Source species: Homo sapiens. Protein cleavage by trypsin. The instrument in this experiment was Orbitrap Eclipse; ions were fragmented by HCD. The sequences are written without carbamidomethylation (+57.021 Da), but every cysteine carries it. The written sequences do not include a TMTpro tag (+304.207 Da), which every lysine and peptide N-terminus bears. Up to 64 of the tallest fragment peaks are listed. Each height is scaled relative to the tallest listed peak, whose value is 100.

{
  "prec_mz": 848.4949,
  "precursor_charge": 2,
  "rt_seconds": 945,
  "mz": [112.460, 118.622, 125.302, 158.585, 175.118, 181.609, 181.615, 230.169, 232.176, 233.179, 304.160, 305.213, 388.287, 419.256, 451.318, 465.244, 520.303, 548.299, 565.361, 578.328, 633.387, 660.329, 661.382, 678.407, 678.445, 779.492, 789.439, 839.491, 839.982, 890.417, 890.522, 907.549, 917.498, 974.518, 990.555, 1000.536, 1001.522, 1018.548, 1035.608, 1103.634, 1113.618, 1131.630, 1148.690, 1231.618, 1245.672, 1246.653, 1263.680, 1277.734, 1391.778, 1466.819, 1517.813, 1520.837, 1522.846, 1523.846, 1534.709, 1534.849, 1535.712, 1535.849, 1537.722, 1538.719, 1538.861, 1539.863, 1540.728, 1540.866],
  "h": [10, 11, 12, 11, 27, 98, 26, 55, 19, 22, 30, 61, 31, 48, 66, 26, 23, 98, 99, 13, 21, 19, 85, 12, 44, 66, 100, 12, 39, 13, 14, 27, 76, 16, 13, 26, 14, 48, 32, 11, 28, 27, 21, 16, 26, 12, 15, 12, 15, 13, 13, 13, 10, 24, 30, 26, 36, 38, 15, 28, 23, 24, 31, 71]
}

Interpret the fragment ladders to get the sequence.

Given a precursor m/z of 848.4949 and a charge of 2+, the neutral mass equals 1694.975 Da.

y ladder as read from the C-terminus, with water plus a proton (19.018) as the base:
y1 451.318: +432.300 = K(+304.21)
y2 565.361: +114.043 = N
y3 678.445: +113.084 = L/I
y4 779.492: +101.047 = T
y5 907.549: +128.057 = Q
y6 1035.608: +128.059 = Q
y7 1148.690: +113.082 = L/I
y8 1277.734: +129.044 = E
Remaining mass between the last y ion and MH+: 418.25 = N with the terminal +304.21

b ladder, read from the N-terminal end, beginning with a proton (1.007):
b1 419.256: +418.249 = N with the terminal +304.21
b2 548.299: +129.043 = E
b3 661.382: +113.083 = L/I
b4 789.439: +128.057 = Q
b5 917.498: +128.059 = Q
b6 1018.548: +101.050 = T
b7 1131.630: +113.082 = L/I
b8 1245.672: +114.042 = N
Subtracting water and the last b ion from MH+: 432.30 = K(+304.21)

Record: peptide NELQQTINK, matched; mass 1694.981 Da, calculated. Note that the steps do not separate L from I.

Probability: 0.99
Fragment ions:
- 451.318: y1
- 565.361: y2
- 678.445: y3
- 779.492: y4
- 907.549: y5
- 1035.608: y6
- 1148.690: y7
- 1277.734: y8
- 419.256: b1
- 548.299: b2
- 661.382: b3
- 789.439: b4
- 917.498: b5
- 1018.548: b6
- 1131.630: b7
- 1245.672: b8
- 890.522: y5-NH3
- 1000.536: b6-H2O
- 1001.522: b6-NH3
- 1113.618: b7-H2O
- 520.303: a2
- 633.387: a3
- 990.555: a6
- 1103.634: a7
- 839.491: precursor-H2O²⁺
- 839.982: precursor-NH3²⁺
- 305.213: intact tag